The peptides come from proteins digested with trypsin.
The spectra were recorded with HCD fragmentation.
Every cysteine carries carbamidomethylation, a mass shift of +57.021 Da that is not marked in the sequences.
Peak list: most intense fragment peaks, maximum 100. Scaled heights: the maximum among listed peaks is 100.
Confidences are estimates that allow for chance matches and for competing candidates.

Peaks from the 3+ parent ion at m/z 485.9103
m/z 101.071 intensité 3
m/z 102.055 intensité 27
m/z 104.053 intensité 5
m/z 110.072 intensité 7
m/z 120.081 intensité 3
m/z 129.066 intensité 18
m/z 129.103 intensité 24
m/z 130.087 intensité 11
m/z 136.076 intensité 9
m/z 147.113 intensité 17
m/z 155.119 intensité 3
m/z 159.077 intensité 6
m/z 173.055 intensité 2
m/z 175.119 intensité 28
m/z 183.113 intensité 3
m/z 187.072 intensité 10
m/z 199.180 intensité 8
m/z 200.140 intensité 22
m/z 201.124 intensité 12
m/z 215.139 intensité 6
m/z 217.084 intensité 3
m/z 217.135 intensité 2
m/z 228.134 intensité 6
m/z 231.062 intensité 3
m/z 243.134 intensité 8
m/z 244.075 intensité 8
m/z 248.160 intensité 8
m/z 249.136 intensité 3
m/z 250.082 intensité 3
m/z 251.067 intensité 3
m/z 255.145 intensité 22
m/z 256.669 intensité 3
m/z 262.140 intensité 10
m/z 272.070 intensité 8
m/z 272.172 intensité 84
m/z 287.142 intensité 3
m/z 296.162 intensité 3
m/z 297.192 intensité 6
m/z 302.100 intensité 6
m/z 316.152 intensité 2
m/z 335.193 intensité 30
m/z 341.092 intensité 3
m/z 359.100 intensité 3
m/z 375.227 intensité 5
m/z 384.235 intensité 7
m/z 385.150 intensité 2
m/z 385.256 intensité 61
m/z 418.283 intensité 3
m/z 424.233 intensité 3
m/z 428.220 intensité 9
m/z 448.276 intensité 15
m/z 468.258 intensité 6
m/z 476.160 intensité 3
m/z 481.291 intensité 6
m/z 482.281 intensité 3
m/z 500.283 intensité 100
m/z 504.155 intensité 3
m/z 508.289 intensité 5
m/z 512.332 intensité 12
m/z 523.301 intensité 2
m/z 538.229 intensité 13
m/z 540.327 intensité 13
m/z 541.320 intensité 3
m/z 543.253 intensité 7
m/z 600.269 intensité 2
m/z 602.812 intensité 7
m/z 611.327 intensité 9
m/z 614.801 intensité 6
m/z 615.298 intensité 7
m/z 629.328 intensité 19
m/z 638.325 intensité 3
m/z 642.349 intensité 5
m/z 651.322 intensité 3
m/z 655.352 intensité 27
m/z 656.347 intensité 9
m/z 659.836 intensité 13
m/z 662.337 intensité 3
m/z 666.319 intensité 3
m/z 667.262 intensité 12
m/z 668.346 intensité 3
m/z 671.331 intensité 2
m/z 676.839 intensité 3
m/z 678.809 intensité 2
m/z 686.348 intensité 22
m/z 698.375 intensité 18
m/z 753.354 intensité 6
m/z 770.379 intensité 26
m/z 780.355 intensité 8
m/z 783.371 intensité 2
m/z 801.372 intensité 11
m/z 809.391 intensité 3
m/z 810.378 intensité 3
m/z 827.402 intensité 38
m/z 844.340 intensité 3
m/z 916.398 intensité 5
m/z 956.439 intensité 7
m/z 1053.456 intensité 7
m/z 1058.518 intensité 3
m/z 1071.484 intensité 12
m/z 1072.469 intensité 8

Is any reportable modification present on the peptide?
None.

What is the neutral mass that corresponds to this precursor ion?
The value is 1454.709 Da, the product of (m/z − 1.00728) and 3.

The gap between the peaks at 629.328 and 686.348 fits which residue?
The spacing of 57.020 matches glycine (G), whose residue mass is 57.021.

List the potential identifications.
NLRGVDDGEDIPR
Estimated probability: 85%
Other candidates: NLRGVDN[+0.9840]GEDIPR (5%)
More than one peptide fits the precursor and some of the fragments.

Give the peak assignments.
mz,ion
175.119,y1
272.172,y2
385.256,y3
500.283,y4
629.328,y5
686.348,y6
801.372,y7
916.398,y8
614.801,y11^2
228.134,b2
384.235,b3
540.327,b5
655.352,b6
770.379,b7
827.402,b8
956.439,b9
1071.484,b10
255.145,y2-NH3
783.371,y7-H2O
662.337,y12-H2O^2
424.233,b4-NH3
523.301,b5-NH3
638.325,b6-NH3
753.354,b7-NH3
809.391,b8-H2O
810.378,b8-NH3
1053.456,b10-H2O
200.140,a2
512.332,a5
159.077,int(GE-CO)
173.055,int(DG)
187.072,int(GE)
231.062,int(DD)
302.100,int(DGE)
102.055,Imm-E
615.298,y11^2+i

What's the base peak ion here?
mz=500.283; ion=y4; description=the last 4 residues (DIPR), charge 1+